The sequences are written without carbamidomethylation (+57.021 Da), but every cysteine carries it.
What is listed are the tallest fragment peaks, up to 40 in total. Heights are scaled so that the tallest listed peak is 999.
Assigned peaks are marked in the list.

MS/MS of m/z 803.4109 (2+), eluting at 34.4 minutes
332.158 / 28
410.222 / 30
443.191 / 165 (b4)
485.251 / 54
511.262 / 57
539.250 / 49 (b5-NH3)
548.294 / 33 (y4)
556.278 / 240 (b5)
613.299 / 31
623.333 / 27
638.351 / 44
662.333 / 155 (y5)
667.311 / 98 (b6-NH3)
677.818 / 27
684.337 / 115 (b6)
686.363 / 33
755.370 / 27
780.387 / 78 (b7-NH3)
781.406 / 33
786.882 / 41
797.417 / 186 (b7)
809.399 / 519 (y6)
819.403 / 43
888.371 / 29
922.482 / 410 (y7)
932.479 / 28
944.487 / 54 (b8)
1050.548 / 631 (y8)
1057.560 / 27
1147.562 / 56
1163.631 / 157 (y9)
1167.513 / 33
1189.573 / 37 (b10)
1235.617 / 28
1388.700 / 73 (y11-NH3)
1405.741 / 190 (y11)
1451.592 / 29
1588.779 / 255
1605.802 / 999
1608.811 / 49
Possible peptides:
1. AENQLQIFNMELR | 99%
Chemical formula: C69H112N20O22S; Theoretical neutral mass: 1604.7981 Da; Mass error: +5.7 ppm; Explained intensity: 61%; Bonds covered: 8 of 12; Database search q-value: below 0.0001; Residues whose order the peaks leave open: A1-E2, N3-Q4, E11-R13

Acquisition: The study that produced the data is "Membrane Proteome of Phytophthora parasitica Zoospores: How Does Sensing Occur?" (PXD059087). Organism: Phytophthora nicotianae. The sample: material: zoospore flagella membrane fraction; time: zoospore stage; medium: V8 liquid medium, then 2% water agar for 7 days, zoospores released in water; extract: membrane-enriched (Mem-PER), SDS-PAGE gel band in-gel tryptic digest. Digestion: trypsin. Data were collected on timsTOF Pro.